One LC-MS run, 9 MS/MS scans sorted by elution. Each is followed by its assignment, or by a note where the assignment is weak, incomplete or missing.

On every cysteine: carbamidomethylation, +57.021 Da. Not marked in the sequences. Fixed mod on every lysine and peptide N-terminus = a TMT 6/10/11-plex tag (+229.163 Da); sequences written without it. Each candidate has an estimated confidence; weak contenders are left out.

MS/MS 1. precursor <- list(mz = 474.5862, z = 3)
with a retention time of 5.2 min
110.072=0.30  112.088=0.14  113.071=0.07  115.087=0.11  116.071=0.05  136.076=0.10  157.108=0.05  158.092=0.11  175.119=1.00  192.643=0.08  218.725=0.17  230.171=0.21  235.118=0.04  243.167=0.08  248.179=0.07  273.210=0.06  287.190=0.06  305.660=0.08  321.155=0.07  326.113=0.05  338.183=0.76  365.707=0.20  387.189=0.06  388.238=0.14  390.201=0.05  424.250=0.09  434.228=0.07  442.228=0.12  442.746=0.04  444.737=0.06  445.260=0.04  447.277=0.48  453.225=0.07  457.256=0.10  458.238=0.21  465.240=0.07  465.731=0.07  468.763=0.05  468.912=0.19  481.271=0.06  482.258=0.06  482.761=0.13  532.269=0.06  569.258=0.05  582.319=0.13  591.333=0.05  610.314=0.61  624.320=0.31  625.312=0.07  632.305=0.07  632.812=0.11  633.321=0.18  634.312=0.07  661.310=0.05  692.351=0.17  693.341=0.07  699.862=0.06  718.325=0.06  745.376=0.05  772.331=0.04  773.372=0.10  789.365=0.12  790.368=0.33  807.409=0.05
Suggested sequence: ESAGRPHPADR 0.35; or other 0.65
Peak annotations:
175.119  y1
458.238  y4
692.351  y6
532.269  y10^2
365.707  b5^2
482.761  b7^2
624.320  b10^2
157.108  y1-H2O
158.092  y1-NH3
468.912  p-NH3^3
110.072  H immonium
112.088  R-NH3 immonium
230.171  whole tag

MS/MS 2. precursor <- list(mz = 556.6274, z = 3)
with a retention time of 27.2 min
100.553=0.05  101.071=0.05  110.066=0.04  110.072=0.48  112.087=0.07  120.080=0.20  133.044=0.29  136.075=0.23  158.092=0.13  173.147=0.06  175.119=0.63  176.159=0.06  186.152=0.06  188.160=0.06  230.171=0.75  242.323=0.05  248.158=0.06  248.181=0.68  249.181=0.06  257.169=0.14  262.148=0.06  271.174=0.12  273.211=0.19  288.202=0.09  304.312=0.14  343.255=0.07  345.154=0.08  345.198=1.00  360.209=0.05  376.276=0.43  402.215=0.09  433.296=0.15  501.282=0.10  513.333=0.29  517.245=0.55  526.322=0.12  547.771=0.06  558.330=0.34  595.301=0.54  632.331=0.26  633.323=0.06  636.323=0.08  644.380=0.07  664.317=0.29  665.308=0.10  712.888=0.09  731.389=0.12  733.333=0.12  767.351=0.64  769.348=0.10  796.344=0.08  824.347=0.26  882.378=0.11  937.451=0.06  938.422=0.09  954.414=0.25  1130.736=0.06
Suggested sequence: GDVMVTCYHK 0.70; or other 0.30
Peak annotations:
376.276  y1
513.333  y2
257.169  y2^2
402.215  b2
501.282  b3
632.331  b4
731.389  b5
110.072  H immonium
133.044  C(cam) immonium
136.075  Y immonium
230.171  whole tag

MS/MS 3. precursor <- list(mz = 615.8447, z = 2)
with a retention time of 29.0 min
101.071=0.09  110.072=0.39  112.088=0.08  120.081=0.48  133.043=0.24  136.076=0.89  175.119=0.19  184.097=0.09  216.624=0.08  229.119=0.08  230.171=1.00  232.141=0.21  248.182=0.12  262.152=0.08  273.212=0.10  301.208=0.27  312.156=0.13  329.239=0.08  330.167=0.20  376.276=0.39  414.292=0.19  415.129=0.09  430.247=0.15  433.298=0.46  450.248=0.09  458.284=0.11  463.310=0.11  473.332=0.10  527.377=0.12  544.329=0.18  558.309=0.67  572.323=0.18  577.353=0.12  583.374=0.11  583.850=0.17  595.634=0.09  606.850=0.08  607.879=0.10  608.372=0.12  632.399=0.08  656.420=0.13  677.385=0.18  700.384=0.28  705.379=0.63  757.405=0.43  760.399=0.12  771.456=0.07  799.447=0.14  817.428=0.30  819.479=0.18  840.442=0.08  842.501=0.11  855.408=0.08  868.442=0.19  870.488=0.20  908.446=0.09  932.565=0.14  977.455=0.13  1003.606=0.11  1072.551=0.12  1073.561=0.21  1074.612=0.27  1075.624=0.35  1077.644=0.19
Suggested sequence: no confident match

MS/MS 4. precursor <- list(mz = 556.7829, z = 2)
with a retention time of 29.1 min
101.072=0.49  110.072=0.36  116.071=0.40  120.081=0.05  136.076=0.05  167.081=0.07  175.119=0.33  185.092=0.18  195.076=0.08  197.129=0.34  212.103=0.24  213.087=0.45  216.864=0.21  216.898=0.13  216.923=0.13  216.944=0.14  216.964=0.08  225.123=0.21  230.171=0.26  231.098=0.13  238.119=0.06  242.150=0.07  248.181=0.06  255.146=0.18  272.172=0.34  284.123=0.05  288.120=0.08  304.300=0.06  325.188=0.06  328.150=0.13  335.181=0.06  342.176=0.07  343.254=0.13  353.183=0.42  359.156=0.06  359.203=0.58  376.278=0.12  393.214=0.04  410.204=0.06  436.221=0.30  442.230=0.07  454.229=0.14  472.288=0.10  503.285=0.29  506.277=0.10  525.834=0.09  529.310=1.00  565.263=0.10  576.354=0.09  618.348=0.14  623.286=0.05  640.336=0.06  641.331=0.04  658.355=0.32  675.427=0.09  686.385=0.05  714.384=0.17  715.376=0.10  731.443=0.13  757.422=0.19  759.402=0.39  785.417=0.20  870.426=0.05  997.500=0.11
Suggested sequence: ICPNAPDP 0.85; or other 0.15
Calculated monoisotopic mass: 1111.5535 Da
Precursor error: -2.0 ppm
Peak annotations:
116.071  y1
231.098  y2
328.150  y3
343.254  b1
503.285  b2
714.384  b4
785.417  b5
997.500  b7
213.087  y2-H2O
686.385  a4
757.422  a5
230.171  whole tag

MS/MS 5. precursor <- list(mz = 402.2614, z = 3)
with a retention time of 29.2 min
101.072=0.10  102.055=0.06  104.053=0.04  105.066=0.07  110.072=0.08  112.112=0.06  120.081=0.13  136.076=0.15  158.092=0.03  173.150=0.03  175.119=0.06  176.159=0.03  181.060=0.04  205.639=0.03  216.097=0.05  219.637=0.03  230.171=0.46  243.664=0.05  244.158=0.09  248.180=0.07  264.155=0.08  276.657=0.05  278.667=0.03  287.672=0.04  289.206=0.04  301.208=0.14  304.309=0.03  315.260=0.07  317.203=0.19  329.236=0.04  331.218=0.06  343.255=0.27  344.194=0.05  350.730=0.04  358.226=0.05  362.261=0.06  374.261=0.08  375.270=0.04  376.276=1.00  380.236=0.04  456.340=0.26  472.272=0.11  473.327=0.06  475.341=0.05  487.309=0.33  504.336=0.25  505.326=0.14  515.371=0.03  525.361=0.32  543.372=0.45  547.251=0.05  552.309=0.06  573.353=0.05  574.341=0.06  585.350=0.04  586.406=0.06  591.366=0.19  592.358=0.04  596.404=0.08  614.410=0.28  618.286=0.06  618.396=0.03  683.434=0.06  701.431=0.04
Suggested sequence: LLSASQK 0.90
Calculated monoisotopic mass: 1203.7593 Da
Precursor error: +2.6 ppm
Peak annotations:
376.276  y1
504.336  y2
591.366  y3
343.255  b1
456.340  b2
543.372  b3
614.410  b4
487.309  y2-NH3
244.158  y2-NH3^2
573.353  y3-H2O
574.341  y3-NH3
287.672  y3-NH3^2
525.361  b3-H2O
596.404  b4-H2O
683.434  b5-H2O
315.260  a1
216.097  internal SQ
101.072  Q immonium
230.171  whole tag

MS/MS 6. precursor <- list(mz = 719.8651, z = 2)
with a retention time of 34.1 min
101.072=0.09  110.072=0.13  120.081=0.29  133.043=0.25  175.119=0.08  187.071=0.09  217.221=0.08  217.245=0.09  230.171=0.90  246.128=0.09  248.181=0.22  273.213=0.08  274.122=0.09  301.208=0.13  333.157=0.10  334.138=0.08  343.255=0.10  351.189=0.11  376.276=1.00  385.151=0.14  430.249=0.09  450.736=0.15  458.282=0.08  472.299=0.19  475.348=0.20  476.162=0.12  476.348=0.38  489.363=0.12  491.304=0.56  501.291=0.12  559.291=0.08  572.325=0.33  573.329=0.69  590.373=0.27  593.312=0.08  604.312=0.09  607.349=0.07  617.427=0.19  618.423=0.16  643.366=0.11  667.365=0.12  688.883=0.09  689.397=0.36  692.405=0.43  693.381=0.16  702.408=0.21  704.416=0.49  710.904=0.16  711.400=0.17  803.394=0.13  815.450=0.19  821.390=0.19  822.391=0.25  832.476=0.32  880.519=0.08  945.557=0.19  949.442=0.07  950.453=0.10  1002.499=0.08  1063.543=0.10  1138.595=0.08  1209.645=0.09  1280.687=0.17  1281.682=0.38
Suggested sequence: none found

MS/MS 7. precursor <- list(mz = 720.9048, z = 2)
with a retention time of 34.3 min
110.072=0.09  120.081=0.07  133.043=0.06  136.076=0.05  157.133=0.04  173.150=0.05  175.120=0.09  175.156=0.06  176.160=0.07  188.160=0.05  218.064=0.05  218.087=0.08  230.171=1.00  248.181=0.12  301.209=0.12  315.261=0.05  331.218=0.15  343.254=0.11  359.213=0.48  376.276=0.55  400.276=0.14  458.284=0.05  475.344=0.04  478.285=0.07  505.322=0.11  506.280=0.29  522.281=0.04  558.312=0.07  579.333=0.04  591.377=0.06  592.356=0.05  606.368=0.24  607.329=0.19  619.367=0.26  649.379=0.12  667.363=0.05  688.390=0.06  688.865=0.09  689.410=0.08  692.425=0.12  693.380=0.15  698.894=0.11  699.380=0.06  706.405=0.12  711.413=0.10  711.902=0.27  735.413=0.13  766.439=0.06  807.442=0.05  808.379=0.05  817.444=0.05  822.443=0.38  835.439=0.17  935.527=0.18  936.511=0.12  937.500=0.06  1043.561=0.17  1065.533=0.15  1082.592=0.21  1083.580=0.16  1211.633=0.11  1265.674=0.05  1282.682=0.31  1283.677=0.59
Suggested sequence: not identified

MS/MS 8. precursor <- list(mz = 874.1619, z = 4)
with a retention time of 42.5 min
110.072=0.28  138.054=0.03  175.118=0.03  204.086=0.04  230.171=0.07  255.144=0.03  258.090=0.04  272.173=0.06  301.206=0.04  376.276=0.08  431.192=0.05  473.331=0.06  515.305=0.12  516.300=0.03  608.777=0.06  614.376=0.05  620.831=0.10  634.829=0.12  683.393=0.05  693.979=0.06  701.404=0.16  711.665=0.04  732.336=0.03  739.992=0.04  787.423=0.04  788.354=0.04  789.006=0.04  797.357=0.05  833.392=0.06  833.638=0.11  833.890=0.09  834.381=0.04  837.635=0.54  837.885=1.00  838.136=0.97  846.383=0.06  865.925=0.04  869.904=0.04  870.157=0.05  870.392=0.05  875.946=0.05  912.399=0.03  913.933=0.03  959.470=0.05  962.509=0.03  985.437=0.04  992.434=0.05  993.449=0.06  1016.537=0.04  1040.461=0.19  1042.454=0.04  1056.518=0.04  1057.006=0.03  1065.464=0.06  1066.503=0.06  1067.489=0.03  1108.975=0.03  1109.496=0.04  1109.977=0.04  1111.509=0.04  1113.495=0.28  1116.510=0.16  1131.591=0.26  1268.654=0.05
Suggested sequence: not identified

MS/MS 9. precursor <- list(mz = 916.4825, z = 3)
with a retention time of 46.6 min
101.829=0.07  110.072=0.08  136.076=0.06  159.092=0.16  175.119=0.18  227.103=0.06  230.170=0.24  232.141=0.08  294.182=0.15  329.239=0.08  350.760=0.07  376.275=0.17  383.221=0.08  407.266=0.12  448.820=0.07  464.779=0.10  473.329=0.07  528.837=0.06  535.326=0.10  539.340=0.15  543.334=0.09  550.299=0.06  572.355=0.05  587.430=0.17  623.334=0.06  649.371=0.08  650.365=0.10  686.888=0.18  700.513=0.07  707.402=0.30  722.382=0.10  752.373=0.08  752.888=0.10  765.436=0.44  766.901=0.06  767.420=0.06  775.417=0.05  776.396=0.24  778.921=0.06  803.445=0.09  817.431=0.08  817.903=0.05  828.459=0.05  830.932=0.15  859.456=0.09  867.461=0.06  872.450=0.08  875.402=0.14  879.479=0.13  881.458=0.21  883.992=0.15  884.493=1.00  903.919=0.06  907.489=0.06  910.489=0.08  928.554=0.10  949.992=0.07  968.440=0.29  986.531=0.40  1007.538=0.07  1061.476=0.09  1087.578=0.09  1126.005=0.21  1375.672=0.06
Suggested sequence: not identified

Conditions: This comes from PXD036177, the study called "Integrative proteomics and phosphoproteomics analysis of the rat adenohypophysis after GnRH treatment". The sample originates from Rattus norvegicus. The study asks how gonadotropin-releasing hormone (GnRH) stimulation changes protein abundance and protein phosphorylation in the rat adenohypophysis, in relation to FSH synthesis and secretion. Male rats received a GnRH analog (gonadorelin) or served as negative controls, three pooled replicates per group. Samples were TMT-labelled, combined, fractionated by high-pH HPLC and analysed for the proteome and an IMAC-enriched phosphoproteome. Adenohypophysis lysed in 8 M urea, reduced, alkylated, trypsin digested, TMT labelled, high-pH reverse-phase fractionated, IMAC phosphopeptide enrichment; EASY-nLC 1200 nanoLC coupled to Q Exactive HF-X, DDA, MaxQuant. Sample details: material: adenohypophysis; multiplexed conditions: negative control and GnRH (gonadorelin) treated. Protease: trypsin. Fragment ions were generated by HCD.